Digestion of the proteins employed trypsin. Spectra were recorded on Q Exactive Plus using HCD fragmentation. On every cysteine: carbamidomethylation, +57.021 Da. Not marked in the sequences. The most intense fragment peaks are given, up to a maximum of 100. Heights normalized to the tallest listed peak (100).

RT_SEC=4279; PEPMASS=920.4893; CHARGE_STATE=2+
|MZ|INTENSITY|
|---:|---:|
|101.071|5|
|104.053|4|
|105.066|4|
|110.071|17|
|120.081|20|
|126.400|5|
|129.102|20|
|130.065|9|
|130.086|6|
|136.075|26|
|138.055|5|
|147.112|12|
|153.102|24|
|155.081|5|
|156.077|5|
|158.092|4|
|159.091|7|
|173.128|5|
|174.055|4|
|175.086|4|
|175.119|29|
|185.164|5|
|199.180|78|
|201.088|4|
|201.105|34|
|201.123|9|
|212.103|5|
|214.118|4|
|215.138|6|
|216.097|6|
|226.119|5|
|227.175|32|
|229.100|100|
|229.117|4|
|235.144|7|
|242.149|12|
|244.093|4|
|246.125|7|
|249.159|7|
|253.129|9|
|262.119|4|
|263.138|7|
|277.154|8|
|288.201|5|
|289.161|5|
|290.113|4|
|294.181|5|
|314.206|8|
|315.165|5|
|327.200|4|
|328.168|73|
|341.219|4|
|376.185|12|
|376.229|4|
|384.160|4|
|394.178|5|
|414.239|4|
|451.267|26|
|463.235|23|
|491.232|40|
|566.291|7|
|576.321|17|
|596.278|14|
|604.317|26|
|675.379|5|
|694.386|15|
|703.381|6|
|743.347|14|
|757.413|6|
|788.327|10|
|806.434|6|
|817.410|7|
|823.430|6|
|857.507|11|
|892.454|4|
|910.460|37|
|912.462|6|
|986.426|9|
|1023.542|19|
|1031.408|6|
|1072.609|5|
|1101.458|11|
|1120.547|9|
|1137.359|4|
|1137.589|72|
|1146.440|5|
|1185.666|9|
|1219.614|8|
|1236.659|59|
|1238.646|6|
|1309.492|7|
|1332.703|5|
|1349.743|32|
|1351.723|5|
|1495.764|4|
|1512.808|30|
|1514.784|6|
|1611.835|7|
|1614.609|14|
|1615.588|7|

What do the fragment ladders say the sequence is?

Given a precursor m/z of 920.4893 and a charge of 2+, the neutral mass equals 1838.964 Da.

For the y series, read from the C-terminus and start from water plus a proton (19.018):
y1 175.119: +156.101 = R
y2 288.201: +113.082 = L/I
y3 451.267: +163.066 = Y
y4 566.291: +115.024 = D
y5 694.386: +128.095 = K
y6 823.430: +129.044 = E
y7 910.460: +87.030 = S
y8 1023.542: +113.082 = L/I
y9 1137.589: +114.047 = N
y10 1236.659: +99.070 = V
y11 1349.743: +113.084 = L/I
y12 1512.808: +163.065 = Y
Delta (MH+ - last y): 327.16 = a stretch that the mass alone does not identify

b ions read from the N-terminal end; the starting point is a proton (1.007):
b2 229.100: +228.093 = a mass that would fit D + L/I, or E + V, or M + P, or N + N
b3 328.168: +99.068 = V
b4 491.232: +163.064 = Y
b5 604.317: +113.085 = L/I
b6 703.381: +99.064 = V

From these steps alone: [228.093 Da]VYLVNLSEKDYLR. I and L are not distinguished.

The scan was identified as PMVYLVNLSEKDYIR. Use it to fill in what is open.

228.093: PM, 228.093 by calculation
Calculated mass 1838.960 Da; observed 1838.964 Da.

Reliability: very strong, 99%
Peak identities:
mz,ion
175.119,y1
288.201,y2
451.267,y3
566.291,y4
694.386,y5
823.430,y6
910.460,y7
1023.542,y8
1137.589,y9
1236.659,y10
1349.743,y11
675.379,y11 2+
1512.808,y12
806.434,y13 2+
229.100,b2
328.168,b3
491.232,b4
604.317,b5
703.381,b6
158.092,y1-NH3
892.454,y7-H2O
1120.547,y9-NH3
1332.703,y11-NH3
1495.764,y12-NH3
201.105,a2
463.235,a4
576.321,a5
173.128,int LS-CO
201.123,int LS
214.118,int VN
235.144,int VY-CO
249.159,int YL-CO
263.138,int VY
277.154,int YL
315.165,int NLS
327.200,int LVN
394.178,int MVY
104.053,immonium M
136.075,immonium Y